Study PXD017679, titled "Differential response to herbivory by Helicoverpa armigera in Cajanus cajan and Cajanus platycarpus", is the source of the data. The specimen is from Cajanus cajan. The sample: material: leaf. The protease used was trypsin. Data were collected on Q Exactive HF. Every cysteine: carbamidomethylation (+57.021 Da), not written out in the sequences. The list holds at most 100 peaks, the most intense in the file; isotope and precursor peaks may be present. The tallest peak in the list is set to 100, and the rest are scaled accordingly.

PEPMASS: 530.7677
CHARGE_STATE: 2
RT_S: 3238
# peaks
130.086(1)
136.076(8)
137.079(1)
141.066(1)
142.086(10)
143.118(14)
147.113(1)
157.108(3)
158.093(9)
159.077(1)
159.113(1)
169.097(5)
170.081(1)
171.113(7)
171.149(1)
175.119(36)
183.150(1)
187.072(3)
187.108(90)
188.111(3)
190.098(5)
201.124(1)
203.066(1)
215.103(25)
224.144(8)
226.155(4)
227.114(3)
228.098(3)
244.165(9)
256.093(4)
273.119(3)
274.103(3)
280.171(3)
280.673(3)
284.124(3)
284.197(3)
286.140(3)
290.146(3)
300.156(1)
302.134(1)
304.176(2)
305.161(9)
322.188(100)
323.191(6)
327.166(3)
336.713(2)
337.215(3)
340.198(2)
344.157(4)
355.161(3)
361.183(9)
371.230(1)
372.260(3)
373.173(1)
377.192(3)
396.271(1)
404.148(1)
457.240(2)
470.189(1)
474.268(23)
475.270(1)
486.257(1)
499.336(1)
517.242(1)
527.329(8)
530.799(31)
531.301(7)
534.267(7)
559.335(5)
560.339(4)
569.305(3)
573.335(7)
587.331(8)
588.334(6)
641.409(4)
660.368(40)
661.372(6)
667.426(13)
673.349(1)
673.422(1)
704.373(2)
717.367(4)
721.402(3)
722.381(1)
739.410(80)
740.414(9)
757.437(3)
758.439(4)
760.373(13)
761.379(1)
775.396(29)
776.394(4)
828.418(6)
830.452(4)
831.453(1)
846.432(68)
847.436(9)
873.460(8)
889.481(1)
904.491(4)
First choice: DVADSVLADR, probability 99%
Formula: C43H73N13O18
Calculated monoisotopic mass: 1059.5197 Da
Precursor mass error: +1.1 ppm
Bond coverage: 8 of 9
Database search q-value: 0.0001
Taxon: Cajanus cajan
Observed mass: 1059.521 Da
Order not shown by the fragments: D1-V2
Explained peaks:
157.108 y1-H2O
158.093 y1-NH3
159.077 internal-AD-CO
175.119 y1
187.072 internal-AD
187.108 a2
188.111 a2 iso1
203.066 internal-DS
215.103 b2
256.093 internal-ADS-H2O
273.119 y2-NH3
274.103 internal-ADS
284.124 internal-DSV-H2O
286.140 b3
290.146 y2
300.156 internal-LAD
302.134 internal-DSV
344.157 y3-NH3
361.183 y3
373.173 internal-VADS
457.240 y4-NH3
470.189 b5-H2O
474.268 y4
475.270 y4 iso1
573.335 y5
660.368 y6
661.372 y6 iso1
775.396 y7
776.394 y7 iso1
828.418 y8-H2O
846.432 y8
847.436 y8 iso1
Probably mixed in: GLLSRPDFR, charge 2, m/z 530.80; its peaks: b2 171.113, b3 284.197, y2 322.188, b4 371.230, b5 527.329, y4 534.267, b7 739.410